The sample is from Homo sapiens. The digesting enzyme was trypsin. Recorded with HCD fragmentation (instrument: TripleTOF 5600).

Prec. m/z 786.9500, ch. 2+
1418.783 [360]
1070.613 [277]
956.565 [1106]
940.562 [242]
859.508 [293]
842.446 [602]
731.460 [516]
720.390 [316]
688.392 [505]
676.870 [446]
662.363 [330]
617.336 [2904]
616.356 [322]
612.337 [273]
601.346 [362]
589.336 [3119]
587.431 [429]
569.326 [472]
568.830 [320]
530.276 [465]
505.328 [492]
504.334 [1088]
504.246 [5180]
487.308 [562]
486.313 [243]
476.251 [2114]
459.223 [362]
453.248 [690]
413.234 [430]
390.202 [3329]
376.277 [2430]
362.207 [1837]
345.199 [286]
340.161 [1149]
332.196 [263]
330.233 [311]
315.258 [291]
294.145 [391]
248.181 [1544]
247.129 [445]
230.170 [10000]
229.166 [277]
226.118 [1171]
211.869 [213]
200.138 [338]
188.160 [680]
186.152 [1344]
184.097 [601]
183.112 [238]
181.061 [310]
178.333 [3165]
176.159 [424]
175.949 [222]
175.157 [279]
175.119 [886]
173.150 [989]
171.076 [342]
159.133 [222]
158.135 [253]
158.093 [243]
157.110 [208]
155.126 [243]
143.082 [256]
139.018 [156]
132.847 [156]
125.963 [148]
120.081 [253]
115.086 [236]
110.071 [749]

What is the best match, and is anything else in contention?
* (+229.16)-C(+57.02)NLPQNLQK(+229.16), 0.99

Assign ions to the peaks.
intact tag = 230.170; b2 = 504.246; b1 = 390.202; a3 = 589.336; b3 = 617.336; y1 = 376.277; a2 = 476.251; a1 = 362.207; int PQ = 226.118; int PQN = 340.161; y6 = 956.565; y2 = 504.334; int NLPQ = 453.248; b5 = 842.446; y2-NH3 = 487.308; y4 = 731.460; y5 = 859.508